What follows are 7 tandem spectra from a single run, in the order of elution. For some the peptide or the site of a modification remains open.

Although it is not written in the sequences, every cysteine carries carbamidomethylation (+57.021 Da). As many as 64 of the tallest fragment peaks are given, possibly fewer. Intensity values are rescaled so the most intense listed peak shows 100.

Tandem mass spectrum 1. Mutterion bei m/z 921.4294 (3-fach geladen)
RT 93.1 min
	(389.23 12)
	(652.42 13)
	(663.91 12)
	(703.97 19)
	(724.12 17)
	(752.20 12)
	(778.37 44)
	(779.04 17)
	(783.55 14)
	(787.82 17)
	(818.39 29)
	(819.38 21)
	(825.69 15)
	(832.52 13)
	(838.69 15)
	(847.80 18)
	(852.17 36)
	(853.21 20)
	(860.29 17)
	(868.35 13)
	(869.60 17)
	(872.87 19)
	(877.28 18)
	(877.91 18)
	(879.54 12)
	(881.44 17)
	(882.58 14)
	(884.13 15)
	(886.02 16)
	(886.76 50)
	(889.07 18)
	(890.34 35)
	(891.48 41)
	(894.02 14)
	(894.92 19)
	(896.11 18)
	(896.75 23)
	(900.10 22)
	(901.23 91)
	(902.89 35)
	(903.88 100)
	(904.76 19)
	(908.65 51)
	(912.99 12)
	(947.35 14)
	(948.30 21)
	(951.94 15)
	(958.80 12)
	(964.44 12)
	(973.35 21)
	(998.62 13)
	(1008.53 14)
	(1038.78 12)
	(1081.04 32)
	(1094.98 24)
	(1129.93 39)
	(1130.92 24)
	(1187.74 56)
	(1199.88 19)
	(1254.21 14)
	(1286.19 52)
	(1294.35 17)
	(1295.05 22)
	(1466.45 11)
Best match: THDPEIAQYLEEEFIEDQADTIR
ID confidence: very likely
Other contenders: -
Calculated mass: 2761.2719 Da
Peak identities:
	(389.23 12) <y3>
	(652.42 13) <n/a>
	(663.91 12) <n/a>
	(703.97 19) <n/a>
	(724.12 17) <n/a>
	(752.20 12) <n/a>
	(778.37 44) <b13++>
	(779.04 17) <n/a>
	(783.55 14) <n/a>
	(787.82 17) <n/a>
	(818.39 29) <y7>
	(819.38 21) <n/a>
	(825.69 15) <n/a>
	(832.52 13) <n/a>
	(838.69 15) <n/a>
	(847.80 18) <n/a>
	(852.17 36) <b14++>
	(853.21 20) <n/a>
	(860.29 17) <n/a>
	(868.35 13) <n/a>
	(869.60 17) <n/a>
	(872.87 19) <n/a>
	(877.28 18) <n/a>
	(877.91 18) <n/a>
	(879.54 12) <n/a>
	(881.44 17) <n/a>
	(882.58 14) <n/a>
	(884.13 15) <n/a>
	(886.02 16) <n/a>
	(886.76 50) <n/a>
	(889.07 18) <n/a>
	(890.34 35) <n/a>
	(891.48 41) <n/a>
	(894.02 14) <n/a>
	(894.92 19) <n/a>
	(896.11 18) <n/a>
	(896.75 23) <n/a>
	(900.10 22) <n/a>
	(901.23 91) <n/a>
	(902.89 35) <n/a>
	(903.88 100) <n/a>
	(904.76 19) <n/a>
	(908.65 51) <b15++>
	(912.99 12) <n/a>
	(947.35 14) <y8>
	(948.30 21) <n/a>
	(951.94 15) <n/a>
	(958.80 12) <n/a>
	(964.44 12) <n/a>
	(973.35 21) <b16++>
	(998.62 13) <n/a>
	(1008.53 14) <n/a>
	(1038.78 12) <n/a>
	(1081.04 32) <n/a>
	(1094.98 24) <b18++>
	(1129.93 39) <b19++>
	(1130.92 24) <n/a>
	(1187.74 56) <b20++>
	(1199.88 19) <n/a>
	(1254.21 14) <n/a>
	(1286.19 52) <n/a>
	(1294.35 17) <n/a>
	(1295.05 22) <b22++>
	(1466.45 11) <n/a>

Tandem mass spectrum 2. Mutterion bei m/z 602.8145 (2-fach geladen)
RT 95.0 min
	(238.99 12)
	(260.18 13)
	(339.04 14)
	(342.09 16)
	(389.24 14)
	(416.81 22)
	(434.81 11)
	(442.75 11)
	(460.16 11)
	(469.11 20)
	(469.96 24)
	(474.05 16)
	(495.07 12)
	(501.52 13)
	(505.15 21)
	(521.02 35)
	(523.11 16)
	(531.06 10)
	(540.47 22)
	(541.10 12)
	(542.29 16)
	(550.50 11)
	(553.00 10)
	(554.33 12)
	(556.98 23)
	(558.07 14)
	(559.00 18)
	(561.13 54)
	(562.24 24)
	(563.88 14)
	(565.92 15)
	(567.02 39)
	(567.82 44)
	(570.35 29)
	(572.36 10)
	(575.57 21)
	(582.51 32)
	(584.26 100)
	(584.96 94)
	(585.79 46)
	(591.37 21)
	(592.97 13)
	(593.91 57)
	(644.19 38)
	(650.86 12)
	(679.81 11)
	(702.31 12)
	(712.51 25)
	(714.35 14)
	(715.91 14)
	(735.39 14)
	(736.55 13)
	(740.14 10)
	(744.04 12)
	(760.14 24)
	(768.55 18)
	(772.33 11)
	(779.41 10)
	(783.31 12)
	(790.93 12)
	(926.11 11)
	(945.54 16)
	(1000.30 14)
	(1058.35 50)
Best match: AIADCISTLLQ
ID confidence: very likely
Other contenders: -
Calculated mass: 1203.6169 Da
Peak identities:
	(238.99 12) <n/a>
	(260.18 13) <y2>
	(339.04 14) <n/a>
	(342.09 16) <n/a>
	(389.24 14) <n/a>
	(416.81 22) <n/a>
	(434.81 11) <n/a>
	(442.75 11) <n/a>
	(460.16 11) <n/a>
	(469.11 20) <n/a>
	(469.96 24) <n/a>
	(474.05 16) <y4>
	(495.07 12) <n/a>
	(501.52 13) <n/a>
	(505.15 21) <n/a>
	(521.02 35) <n/a>
	(523.11 16) <n/a>
	(531.06 10) <b5>
	(540.47 22) <n/a>
	(541.10 12) <n/a>
	(542.29 16) <n/a>
	(550.50 11) <n/a>
	(553.00 10) <n/a>
	(554.33 12) <n/a>
	(556.98 23) <n/a>
	(558.07 14) <n/a>
	(559.00 18) <n/a>
	(561.13 54) <y5>
	(562.24 24) <y5 13C>
	(563.88 14) <n/a>
	(565.92 15) <n/a>
	(567.02 39) <n/a>
	(567.82 44) <n/a>
	(570.35 29) <n/a>
	(572.36 10) <n/a>
	(575.57 21) <n/a>
	(582.51 32) <n/a>
	(584.26 100) <n/a>
	(584.96 94) <n/a>
	(585.79 46) <n/a>
	(591.37 21) <n/a>
	(592.97 13) <n/a>
	(593.91 57) <p-H2O++>
	(644.19 38) <b6>
	(650.86 12) <n/a>
	(679.81 11) <n/a>
	(702.31 12) <n/a>
	(712.51 25) <n/a>
	(714.35 14) <n/a>
	(715.91 14) <n/a>
	(735.39 14) <n/a>
	(736.55 13) <n/a>
	(740.14 10) <n/a>
	(744.04 12) <n/a>
	(760.14 24) <n/a>
	(768.55 18) <n/a>
	(772.33 11) <n/a>
	(779.41 10) <n/a>
	(783.31 12) <n/a>
	(790.93 12) <n/a>
	(926.11 11) <n/a>
	(945.54 16) <n/a>
	(1000.30 14) <n/a>
	(1058.35 50) <b10>

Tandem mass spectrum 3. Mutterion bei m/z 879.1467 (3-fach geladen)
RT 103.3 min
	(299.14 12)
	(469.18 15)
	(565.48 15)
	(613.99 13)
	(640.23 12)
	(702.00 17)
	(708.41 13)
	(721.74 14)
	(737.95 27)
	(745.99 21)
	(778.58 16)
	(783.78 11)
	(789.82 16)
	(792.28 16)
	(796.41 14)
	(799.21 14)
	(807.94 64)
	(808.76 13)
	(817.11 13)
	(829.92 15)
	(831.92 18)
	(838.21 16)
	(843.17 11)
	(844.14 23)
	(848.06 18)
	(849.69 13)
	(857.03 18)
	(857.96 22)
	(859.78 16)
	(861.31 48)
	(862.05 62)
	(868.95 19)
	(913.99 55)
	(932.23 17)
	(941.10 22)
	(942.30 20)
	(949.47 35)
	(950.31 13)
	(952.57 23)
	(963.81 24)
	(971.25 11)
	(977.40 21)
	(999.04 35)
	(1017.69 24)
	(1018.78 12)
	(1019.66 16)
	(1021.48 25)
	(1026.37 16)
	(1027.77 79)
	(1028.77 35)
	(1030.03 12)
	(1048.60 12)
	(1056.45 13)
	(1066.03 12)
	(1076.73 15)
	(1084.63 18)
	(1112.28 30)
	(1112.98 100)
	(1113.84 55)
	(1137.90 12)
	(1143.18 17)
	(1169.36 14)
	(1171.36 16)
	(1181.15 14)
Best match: IGQLGLGVALVGGVVNSALYNVDGGHR
ID confidence: very likely
Other contenders: -
Calculated mass: 2634.4242 Da
Peak identities:
	(299.14 12) <b3>
	(469.18 15) <b5>
	(565.48 15) <n/a>
	(613.99 13) <n/a>
	(640.23 12) <y6>
	(702.00 17) <n/a>
	(708.41 13) <n/a>
	(721.74 14) <n/a>
	(737.95 27) <n/a>
	(745.99 21) <n/a>
	(778.58 16) <n/a>
	(783.78 11) <n/a>
	(789.82 16) <n/a>
	(792.28 16) <n/a>
	(796.41 14) <n/a>
	(799.21 14) <n/a>
	(807.94 64) <y16++>
	(808.76 13) <n/a>
	(817.11 13) <n/a>
	(829.92 15) <n/a>
	(831.92 18) <n/a>
	(838.21 16) <n/a>
	(843.17 11) <n/a>
	(844.14 23) <n/a>
	(848.06 18) <n/a>
	(849.69 13) <n/a>
	(857.03 18) <n/a>
	(857.96 22) <n/a>
	(859.78 16) <n/a>
	(861.31 48) <n/a>
	(862.05 62) <n/a>
	(868.95 19) <n/a>
	(913.99 55) <y18++>
	(932.23 17) <n/a>
	(941.10 22) <n/a>
	(942.30 20) <n/a>
	(949.47 35) <y19++>
	(950.31 13) <n/a>
	(952.57 23) <n/a>
	(963.81 24) <n/a>
	(971.25 11) <n/a>
	(977.40 21) <n/a>
	(999.04 35) <y20++ or b21++>
	(1017.69 24) <n/a>
	(1018.78 12) <n/a>
	(1019.66 16) <n/a>
	(1021.48 25) <b11>
	(1026.37 16) <n/a>
	(1027.77 79) <y21++>
	(1028.77 35) <n/a>
	(1030.03 12) <n/a>
	(1048.60 12) <n/a>
	(1056.45 13) <n/a>
	(1066.03 12) <n/a>
	(1076.73 15) <n/a>
	(1084.63 18) <n/a>
	(1112.28 30) <n/a>
	(1112.98 100) <y23++>
	(1113.84 55) <n/a>
	(1137.90 12) <n/a>
	(1143.18 17) <n/a>
	(1169.36 14) <y24++>
	(1171.36 16) <n/a>
	(1181.15 14) <n/a>

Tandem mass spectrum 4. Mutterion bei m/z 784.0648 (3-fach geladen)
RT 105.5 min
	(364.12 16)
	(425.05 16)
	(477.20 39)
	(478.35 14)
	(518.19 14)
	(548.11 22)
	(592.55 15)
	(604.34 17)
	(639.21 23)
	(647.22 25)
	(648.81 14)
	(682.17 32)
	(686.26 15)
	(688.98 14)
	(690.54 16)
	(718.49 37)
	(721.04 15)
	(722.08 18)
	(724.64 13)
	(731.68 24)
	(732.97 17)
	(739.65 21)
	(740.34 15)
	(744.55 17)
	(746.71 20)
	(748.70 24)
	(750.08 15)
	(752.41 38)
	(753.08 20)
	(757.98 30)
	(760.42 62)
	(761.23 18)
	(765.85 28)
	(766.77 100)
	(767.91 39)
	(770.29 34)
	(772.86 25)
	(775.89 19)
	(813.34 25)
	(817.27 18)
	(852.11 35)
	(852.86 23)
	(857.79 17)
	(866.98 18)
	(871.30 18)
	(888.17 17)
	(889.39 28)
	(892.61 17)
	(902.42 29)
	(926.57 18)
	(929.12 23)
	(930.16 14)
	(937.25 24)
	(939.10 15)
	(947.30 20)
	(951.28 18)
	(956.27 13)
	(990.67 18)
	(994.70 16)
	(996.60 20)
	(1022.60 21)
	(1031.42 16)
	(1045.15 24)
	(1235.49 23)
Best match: VESGSNCAIFGLGAVGLAVALGCK
ID confidence: very likely
Other contenders: -
Calculated mass: 2349.1821 Da
Peak identities:
	(364.12 16) <y3>
	(425.05 16) <n/a>
	(477.20 39) <y4>
	(478.35 14) <y4 13C>
	(518.19 14) <n/a>
	(548.11 22) <y5>
	(592.55 15) <n/a>
	(604.34 17) <n/a>
	(639.21 23) <n/a>
	(647.22 25) <y6>
	(648.81 14) <n/a>
	(682.17 32) <b14++>
	(686.26 15) <n/a>
	(688.98 14) <n/a>
	(690.54 16) <n/a>
	(718.49 37) <y7>
	(721.04 15) <n/a>
	(722.08 18) <n/a>
	(724.64 13) <n/a>
	(731.68 24) <n/a>
	(732.97 17) <n/a>
	(739.65 21) <n/a>
	(740.34 15) <n/a>
	(744.55 17) <n/a>
	(746.71 20) <n/a>
	(748.70 24) <n/a>
	(750.08 15) <n/a>
	(752.41 38) <n/a>
	(753.08 20) <n/a>
	(757.98 30) <n/a>
	(760.42 62) <b16++>
	(761.23 18) <n/a>
	(765.85 28) <n/a>
	(766.77 100) <n/a>
	(767.91 39) <n/a>
	(770.29 34) <n/a>
	(772.86 25) <n/a>
	(775.89 19) <n/a>
	(813.34 25) <n/a>
	(817.27 18) <n/a>
	(852.11 35) <b18++>
	(852.86 23) <n/a>
	(857.79 17) <n/a>
	(866.98 18) <n/a>
	(871.30 18) <n/a>
	(888.17 17) <n/a>
	(889.39 28) <n/a>
	(892.61 17) <n/a>
	(902.42 29) <n/a>
	(926.57 18) <n/a>
	(929.12 23) <n/a>
	(930.16 14) <n/a>
	(937.25 24) <n/a>
	(939.10 15) <n/a>
	(947.30 20) <n/a>
	(951.28 18) <n/a>
	(956.27 13) <n/a>
	(990.67 18) <n/a>
	(994.70 16) <n/a>
	(996.60 20) <n/a>
	(1022.60 21) <b22++>
	(1031.42 16) <n/a>
	(1045.15 24) <n/a>
	(1235.49 23) <b12>

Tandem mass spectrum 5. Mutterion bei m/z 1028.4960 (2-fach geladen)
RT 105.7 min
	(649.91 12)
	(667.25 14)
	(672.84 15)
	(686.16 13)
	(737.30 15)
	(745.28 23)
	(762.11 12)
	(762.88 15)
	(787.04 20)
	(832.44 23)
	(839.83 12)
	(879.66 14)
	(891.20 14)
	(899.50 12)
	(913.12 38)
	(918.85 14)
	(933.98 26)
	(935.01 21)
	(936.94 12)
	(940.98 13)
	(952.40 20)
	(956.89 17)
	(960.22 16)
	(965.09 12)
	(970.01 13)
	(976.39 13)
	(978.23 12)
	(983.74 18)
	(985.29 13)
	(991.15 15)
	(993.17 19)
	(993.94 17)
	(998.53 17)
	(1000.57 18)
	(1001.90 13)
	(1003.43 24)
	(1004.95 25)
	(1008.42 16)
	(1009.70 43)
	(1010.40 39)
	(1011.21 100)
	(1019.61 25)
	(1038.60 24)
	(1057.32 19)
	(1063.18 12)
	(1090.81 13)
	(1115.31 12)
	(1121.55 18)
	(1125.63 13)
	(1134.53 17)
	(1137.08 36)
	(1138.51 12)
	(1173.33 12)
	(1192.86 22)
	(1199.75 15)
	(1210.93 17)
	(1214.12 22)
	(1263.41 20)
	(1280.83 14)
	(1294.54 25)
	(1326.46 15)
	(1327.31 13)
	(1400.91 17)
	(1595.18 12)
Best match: AKNKDVHAAEQAQSEACAK
ID confidence: toss-up
Other contenders: -
Peak identities:
	(649.91 12) <n/a>
	(667.25 14) <n/a>
	(672.84 15) <n/a>
	(686.16 13) <n/a>
	(737.30 15) <n/a>
	(745.28 23) <n/a>
	(762.11 12) <n/a>
	(762.88 15) <n/a>
	(787.04 20) <n/a>
	(832.44 23) <n/a>
	(839.83 12) <n/a>
	(879.66 14) <n/a>
	(891.20 14) <n/a>
	(899.50 12) <n/a>
	(913.12 38) <n/a>
	(918.85 14) <n/a>
	(933.98 26) <n/a>
	(935.01 21) <n/a>
	(936.94 12) <n/a>
	(940.98 13) <n/a>
	(952.40 20) <n/a>
	(956.89 17) <n/a>
	(960.22 16) <n/a>
	(965.09 12) <n/a>
	(970.01 13) <n/a>
	(976.39 13) <n/a>
	(978.23 12) <n/a>
	(983.74 18) <n/a>
	(985.29 13) <n/a>
	(991.15 15) <n/a>
	(993.17 19) <y18++>
	(993.94 17) <n/a>
	(998.53 17) <n/a>
	(1000.57 18) <n/a>
	(1001.90 13) <n/a>
	(1003.43 24) <n/a>
	(1004.95 25) <n/a>
	(1008.42 16) <n/a>
	(1009.70 43) <n/a>
	(1010.40 39) <n/a>
	(1011.21 100) <n/a>
	(1019.61 25) <p-H2O++>
	(1038.60 24) <n/a>
	(1057.32 19) <n/a>
	(1063.18 12) <n/a>
	(1090.81 13) <n/a>
	(1115.31 12) <n/a>
	(1121.55 18) <y10>
	(1125.63 13) <n/a>
	(1134.53 17) <n/a>
	(1137.08 36) <n/a>
	(1138.51 12) <n/a>
	(1173.33 12) <n/a>
	(1192.86 22) <b11 or y11>
	(1199.75 15) <n/a>
	(1210.93 17) <n/a>
	(1214.12 22) <n/a>
	(1263.41 20) <n/a>
	(1280.83 14) <n/a>
	(1294.54 25) <n/a>
	(1326.46 15) <n/a>
	(1327.31 13) <n/a>
	(1400.91 17) <n/a>
	(1595.18 12) <n/a>

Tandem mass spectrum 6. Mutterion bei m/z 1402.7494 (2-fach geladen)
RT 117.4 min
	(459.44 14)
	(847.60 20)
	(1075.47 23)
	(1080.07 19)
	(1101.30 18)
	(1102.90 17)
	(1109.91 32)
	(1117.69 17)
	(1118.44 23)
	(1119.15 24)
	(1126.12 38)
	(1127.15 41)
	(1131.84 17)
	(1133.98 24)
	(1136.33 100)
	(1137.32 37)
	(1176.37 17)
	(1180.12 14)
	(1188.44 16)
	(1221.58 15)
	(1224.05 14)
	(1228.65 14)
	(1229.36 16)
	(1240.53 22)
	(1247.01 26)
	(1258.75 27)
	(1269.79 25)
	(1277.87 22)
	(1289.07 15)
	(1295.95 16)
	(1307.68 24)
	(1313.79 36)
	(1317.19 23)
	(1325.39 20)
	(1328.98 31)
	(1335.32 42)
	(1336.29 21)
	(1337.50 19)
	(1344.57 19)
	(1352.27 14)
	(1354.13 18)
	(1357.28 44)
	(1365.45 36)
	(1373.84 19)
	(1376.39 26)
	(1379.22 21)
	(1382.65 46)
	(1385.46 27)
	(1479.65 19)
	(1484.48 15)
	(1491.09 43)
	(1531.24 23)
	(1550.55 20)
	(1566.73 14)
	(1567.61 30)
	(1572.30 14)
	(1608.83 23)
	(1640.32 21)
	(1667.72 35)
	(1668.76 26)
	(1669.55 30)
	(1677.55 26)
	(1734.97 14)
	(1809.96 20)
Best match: LPPLTAASCIITSGSFILDFNIQGIR
ID confidence: very likely
Other contenders: -
Calculated mass: 2803.4942 Da
Peak identities:
	(459.44 14) <n/a>
	(847.60 20) <n/a>
	(1075.47 23) <y9>
	(1080.07 19) <n/a>
	(1101.30 18) <n/a>
	(1102.90 17) <n/a>
	(1109.91 32) <n/a>
	(1117.69 17) <n/a>
	(1118.44 23) <n/a>
	(1119.15 24) <n/a>
	(1126.12 38) <n/a>
	(1127.15 41) <n/a>
	(1131.84 17) <n/a>
	(1133.98 24) <n/a>
	(1136.33 100) <n/a>
	(1137.32 37) <n/a>
	(1176.37 17) <n/a>
	(1180.12 14) <n/a>
	(1188.44 16) <y10>
	(1221.58 15) <n/a>
	(1224.05 14) <n/a>
	(1228.65 14) <n/a>
	(1229.36 16) <n/a>
	(1240.53 22) <n/a>
	(1247.01 26) <n/a>
	(1258.75 27) <n/a>
	(1269.79 25) <n/a>
	(1277.87 22) <n/a>
	(1289.07 15) <n/a>
	(1295.95 16) <n/a>
	(1307.68 24) <n/a>
	(1313.79 36) <n/a>
	(1317.19 23) <n/a>
	(1325.39 20) <b13>
	(1328.98 31) <n/a>
	(1335.32 42) <y11>
	(1336.29 21) <y11 13C>
	(1337.50 19) <n/a>
	(1344.57 19) <n/a>
	(1352.27 14) <n/a>
	(1354.13 18) <n/a>
	(1357.28 44) <n/a>
	(1365.45 36) <n/a>
	(1373.84 19) <n/a>
	(1376.39 26) <n/a>
	(1379.22 21) <n/a>
	(1382.65 46) <b14>
	(1385.46 27) <n/a>
	(1479.65 19) <y13>
	(1484.48 15) <n/a>
	(1491.09 43) <n/a>
	(1531.24 23) <n/a>
	(1550.55 20) <n/a>
	(1566.73 14) <y14>
	(1567.61 30) <n/a>
	(1572.30 14) <n/a>
	(1608.83 23) <n/a>
	(1640.32 21) <n/a>
	(1667.72 35) <y15>
	(1668.76 26) <y15 13C>
	(1669.55 30) <n/a>
	(1677.55 26) <n/a>
	(1734.97 14) <n/a>
	(1809.96 20) <n/a>

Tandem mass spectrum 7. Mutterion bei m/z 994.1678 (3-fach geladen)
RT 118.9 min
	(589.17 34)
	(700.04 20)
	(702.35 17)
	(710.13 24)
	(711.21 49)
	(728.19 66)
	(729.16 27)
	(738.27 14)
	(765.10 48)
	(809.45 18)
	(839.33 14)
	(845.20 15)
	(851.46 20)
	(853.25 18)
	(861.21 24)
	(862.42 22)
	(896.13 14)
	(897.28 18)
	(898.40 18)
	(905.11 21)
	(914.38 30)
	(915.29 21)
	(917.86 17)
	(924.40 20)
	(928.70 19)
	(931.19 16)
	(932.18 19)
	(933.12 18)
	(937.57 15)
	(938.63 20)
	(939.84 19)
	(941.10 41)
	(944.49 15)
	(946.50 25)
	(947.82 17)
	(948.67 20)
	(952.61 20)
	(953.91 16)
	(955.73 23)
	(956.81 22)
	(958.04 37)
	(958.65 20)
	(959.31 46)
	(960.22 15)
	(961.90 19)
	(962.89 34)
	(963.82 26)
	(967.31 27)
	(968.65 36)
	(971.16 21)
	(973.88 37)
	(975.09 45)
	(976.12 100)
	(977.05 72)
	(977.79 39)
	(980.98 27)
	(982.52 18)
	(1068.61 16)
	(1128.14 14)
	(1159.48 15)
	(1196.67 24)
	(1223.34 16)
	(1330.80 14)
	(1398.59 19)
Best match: IEQNFNVFDFQLSPEDLELIATLER
ID confidence: very likely
Other contenders: -
Calculated mass: 2979.4866 Da
Peak identities:
	(589.17 34) <y5>
	(700.04 20) <y12++>
	(702.35 17) <y6>
	(710.13 24) <n/a>
	(711.21 49) <n/a>
	(728.19 66) <n/a>
	(729.16 27) <n/a>
	(738.27 14) <n/a>
	(765.10 48) <n/a>
	(809.45 18) <n/a>
	(839.33 14) <n/a>
	(845.20 15) <n/a>
	(851.46 20) <n/a>
	(853.25 18) <n/a>
	(861.21 24) <n/a>
	(862.42 22) <n/a>
	(896.13 14) <b15-H2O++>
	(897.28 18) <n/a>
	(898.40 18) <n/a>
	(905.11 21) <b15++>
	(914.38 30) <n/a>
	(915.29 21) <n/a>
	(917.86 17) <n/a>
	(924.40 20) <n/a>
	(928.70 19) <n/a>
	(931.19 16) <n/a>
	(932.18 19) <n/a>
	(933.12 18) <n/a>
	(937.57 15) <y16++>
	(938.63 20) <n/a>
	(939.84 19) <n/a>
	(941.10 41) <n/a>
	(944.49 15) <y8>
	(946.50 25) <n/a>
	(947.82 17) <n/a>
	(948.67 20) <n/a>
	(952.61 20) <n/a>
	(953.91 16) <n/a>
	(955.73 23) <n/a>
	(956.81 22) <n/a>
	(958.04 37) <n/a>
	(958.65 20) <n/a>
	(959.31 46) <n/a>
	(960.22 15) <n/a>
	(961.90 19) <n/a>
	(962.89 34) <b16++>
	(963.82 26) <n/a>
	(967.31 27) <n/a>
	(968.65 36) <n/a>
	(971.16 21) <n/a>
	(973.88 37) <n/a>
	(975.09 45) <n/a>
	(976.12 100) <n/a>
	(977.05 72) <n/a>
	(977.79 39) <n/a>
	(980.98 27) <n/a>
	(982.52 18) <n/a>
	(1068.61 16) <y18++>
	(1128.14 14) <n/a>
	(1159.48 15) <n/a>
	(1196.67 24) <b20++>
	(1223.34 16) <b21-H2O++>
	(1330.80 14) <n/a>
	(1398.59 19) <y12>

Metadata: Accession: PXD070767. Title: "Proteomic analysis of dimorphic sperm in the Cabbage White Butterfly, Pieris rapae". Organism of origin: Pieris rapae rapae. Conditions of this sample: health: wild-caught adult male. The protein sample was treated with trypsin for digestion. Acquired on Orbitrap Fusion Lumos with CID. The fragment scans are low resolution (about ±0.5 m/z).